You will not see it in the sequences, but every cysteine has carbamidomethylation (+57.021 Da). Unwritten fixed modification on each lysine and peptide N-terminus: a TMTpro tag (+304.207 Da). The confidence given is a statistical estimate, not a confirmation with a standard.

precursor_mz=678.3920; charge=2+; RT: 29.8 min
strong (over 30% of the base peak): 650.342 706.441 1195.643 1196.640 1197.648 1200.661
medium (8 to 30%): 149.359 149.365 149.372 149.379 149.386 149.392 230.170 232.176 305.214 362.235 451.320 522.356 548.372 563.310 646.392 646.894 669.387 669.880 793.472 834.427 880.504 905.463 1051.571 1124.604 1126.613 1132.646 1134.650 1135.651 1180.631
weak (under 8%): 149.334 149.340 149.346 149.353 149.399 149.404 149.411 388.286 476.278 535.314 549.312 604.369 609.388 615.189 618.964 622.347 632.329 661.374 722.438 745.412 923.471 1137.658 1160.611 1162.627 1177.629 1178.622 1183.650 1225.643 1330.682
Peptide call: GNSSPSAK
Posterior probability: 0.99
Modified residues: only the fixed ones
Backbone bonds with an ion: 7 of 7
Protein match: Large ribosomal subunit protein P2 (RPLP2, P05387)
Location: 14-21
Residues the ladder does not order: none
Assigned peaks: 305.214 cleaved tag, 362.235 b1, 451.320 y1, 476.278 b2, 522.356 y2, 535.314 a3, 563.310 b3, 609.388 y3, 622.347 a4, 632.329 b4-H2O, 650.342 b4, 669.387 precursor-H2O 2+, 669.880 precursor-NH3 2+, 706.441 y4, 793.472 y5, 834.427 b6, 880.504 y6, 905.463 b7

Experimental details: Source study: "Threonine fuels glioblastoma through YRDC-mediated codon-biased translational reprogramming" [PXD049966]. The specimen is from Homo sapiens. The study asks how threonine and the tRNA t6A-modifying enzyme YRDC support elevated translation in glioblastoma stem cells. Proteomes of patient-derived glioblastoma stem cells grown in control or threonine-altered medium were compared using multiplexed TMTpro labelling. Conditions of this sample: strain: GSC456; material: glioblastoma stem cells; health: glioblastoma; fraction: 04. The peptides come from proteins digested with trypsin. Spectra were recorded on Orbitrap Fusion Lumos using HCD fragmentation.